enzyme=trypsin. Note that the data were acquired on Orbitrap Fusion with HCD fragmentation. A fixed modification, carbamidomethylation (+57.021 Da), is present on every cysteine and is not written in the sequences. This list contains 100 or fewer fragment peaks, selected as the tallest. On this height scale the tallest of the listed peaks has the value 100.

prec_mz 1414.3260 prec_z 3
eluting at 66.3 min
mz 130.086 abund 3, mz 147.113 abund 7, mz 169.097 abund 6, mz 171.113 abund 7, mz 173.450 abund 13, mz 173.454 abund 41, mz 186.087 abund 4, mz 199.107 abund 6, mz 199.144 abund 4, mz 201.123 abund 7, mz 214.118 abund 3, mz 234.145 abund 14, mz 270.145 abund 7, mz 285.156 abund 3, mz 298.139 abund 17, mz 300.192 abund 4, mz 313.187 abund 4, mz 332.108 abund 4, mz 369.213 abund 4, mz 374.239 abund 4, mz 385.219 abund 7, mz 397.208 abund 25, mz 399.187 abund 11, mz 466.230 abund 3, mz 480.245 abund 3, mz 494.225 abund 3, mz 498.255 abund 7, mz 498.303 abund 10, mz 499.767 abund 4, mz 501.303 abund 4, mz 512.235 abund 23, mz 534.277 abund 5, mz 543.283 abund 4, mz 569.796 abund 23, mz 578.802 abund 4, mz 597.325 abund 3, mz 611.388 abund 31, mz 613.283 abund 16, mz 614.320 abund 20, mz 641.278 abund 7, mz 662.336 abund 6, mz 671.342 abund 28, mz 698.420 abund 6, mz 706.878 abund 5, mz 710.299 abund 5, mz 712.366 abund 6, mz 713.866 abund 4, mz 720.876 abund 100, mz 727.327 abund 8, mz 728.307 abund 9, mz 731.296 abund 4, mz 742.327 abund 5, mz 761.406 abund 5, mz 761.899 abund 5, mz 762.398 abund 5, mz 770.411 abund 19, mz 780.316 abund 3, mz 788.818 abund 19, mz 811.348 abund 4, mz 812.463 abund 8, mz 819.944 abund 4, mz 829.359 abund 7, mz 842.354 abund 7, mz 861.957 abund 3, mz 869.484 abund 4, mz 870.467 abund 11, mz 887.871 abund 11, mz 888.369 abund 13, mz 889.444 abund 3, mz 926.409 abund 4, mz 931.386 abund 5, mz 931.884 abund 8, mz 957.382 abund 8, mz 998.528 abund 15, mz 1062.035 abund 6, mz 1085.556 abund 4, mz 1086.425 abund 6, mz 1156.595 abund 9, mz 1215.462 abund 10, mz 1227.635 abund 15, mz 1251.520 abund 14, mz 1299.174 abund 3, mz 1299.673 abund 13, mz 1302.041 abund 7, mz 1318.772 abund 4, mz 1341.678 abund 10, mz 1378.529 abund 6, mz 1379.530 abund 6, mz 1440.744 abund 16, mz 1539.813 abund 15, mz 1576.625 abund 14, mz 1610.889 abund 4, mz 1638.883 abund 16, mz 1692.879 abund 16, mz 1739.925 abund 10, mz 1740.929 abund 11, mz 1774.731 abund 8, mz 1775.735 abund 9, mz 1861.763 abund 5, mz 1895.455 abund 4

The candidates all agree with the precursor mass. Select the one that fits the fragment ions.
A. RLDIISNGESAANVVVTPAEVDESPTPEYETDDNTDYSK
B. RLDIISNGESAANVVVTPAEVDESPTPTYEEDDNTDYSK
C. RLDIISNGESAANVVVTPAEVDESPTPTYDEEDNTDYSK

B - RLDIISNGESAANVVVTPAEVDESPTPTYEEDDNTDYSK.

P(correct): 99%
Explained peaks: 147.113: y1; 234.145: y2; 397.208: y3; 199.107: y3++; 512.235: y4; 613.283: y5; 727.327: y6; 842.354: y7; 957.382: y8; 1086.425: y9; 1215.462: y10; 1378.529: y11; 1576.625: y13; 788.818: y13++; 1774.731: y15; 887.871: y15++; 1861.763: y16; 931.386: y16++; 1251.520: y22++; 1302.041: y23++; 385.219: b3; 498.303: b4; 611.388: b5; 698.420: b6; 812.463: b7; 869.484: b8; 998.528: b9; 499.767: b9++; 1085.556: b10; 543.283: b10++; 1156.595: b11; 578.802: b11++; 1227.635: b12; 614.320: b12++; 1341.678: b13; 671.342: b13++; 1440.744: b14; 720.876: b14++; 1539.813: b15; 770.411: b15++; 1638.883: b16; 819.944: b16++; 1739.925: b17; 870.467: b17++; 130.086: y1-NH3; 494.225: y4-H2O; 298.139: y5-H2O++; 710.299: y6-NH3; 534.277: b10-H2O++; 569.796: b11-H2O++; 662.336: b13-H2O++; 712.366: b14-NH3++; 761.406: b15-H2O++; 761.899: b15-NH3++; 861.957: b17-NH3++; 1610.889: a16; 169.097: internal PA; 186.087: internal AN; 199.144: internal VV; 201.123: internal IS; 214.118: internal NV; 270.145: internal TPA; 285.156: internal ANV; 300.192: internal VVT; 313.187: internal NVV; 332.108: internal DES; 369.213: internal VTPA; 399.187: internal TPAE; 641.278: internal PAEVDE; 762.398: b15-NH3++ iso1; 888.369: y15++ iso1; 931.884: y16++ iso1; 1379.530: y11 iso1; 1740.929: b17 iso1; 1775.735: y15 iso1